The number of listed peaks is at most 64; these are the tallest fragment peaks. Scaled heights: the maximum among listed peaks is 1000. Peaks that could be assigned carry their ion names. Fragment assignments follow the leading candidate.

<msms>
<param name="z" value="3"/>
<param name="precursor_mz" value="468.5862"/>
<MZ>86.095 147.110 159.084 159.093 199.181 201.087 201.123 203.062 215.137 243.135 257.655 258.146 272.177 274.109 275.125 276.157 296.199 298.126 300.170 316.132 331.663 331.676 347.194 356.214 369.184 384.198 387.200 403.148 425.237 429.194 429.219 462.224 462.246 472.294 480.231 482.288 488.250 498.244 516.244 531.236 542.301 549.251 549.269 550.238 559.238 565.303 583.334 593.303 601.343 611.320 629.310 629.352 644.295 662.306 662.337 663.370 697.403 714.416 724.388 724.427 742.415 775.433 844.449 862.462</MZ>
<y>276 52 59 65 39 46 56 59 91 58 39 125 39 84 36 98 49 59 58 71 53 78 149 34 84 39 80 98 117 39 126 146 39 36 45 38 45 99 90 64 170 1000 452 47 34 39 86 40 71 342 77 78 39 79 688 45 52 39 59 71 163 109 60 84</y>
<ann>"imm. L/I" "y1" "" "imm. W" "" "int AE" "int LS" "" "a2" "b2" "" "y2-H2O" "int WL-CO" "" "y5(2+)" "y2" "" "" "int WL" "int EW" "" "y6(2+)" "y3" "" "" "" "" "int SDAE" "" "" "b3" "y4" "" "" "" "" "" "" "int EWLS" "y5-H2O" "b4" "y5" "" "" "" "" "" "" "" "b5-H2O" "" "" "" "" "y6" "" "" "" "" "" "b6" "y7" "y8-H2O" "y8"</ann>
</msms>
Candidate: LEWLSLLSDAEK, probability 99%
PTMs: none
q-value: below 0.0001
Species: Homo sapiens
Order not shown by the fragments: L1-E2

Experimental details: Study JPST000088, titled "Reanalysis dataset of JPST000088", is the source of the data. Species sampled: Homo sapiens. Protein cleavage by trypsin. Instrument for these spectra: TripleTOF 5600.